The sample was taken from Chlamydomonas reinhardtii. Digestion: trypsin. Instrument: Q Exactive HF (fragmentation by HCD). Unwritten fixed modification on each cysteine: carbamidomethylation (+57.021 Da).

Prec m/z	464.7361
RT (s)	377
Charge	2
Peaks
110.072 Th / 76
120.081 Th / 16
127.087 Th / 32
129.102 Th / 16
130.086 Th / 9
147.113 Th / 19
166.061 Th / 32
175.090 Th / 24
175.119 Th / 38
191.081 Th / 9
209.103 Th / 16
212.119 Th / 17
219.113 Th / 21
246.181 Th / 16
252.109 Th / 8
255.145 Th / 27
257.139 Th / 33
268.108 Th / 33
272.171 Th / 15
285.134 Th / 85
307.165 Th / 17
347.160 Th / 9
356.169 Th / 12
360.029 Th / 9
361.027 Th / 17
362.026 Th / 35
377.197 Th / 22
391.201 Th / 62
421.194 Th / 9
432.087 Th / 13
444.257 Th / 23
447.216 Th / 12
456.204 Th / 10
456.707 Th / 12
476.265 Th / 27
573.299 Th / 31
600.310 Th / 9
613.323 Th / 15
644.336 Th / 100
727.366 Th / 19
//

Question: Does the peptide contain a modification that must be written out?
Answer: No, none to report.

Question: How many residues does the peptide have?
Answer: 8 residues long.

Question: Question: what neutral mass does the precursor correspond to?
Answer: Result 927.458 Da; calc: (m/z − 1.00728) × 2.

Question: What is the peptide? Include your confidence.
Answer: FHAEATPR (99%)

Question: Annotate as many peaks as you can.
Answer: 175.119 y1; 272.171 y2; 444.257 y4; 573.299 y5; 644.336 y6; 391.201 y7++; 285.134 b2; 356.169 b3; 255.145 y2-NH3; 257.139 a2; 209.103 internal-HA; 110.072 Imm-H; 120.081 Imm-F
Likely co-fragmented peptide: AMNHVAMR [z=2] - 377.197 y3; 476.265 y4; 613.323 y5; 727.366 y6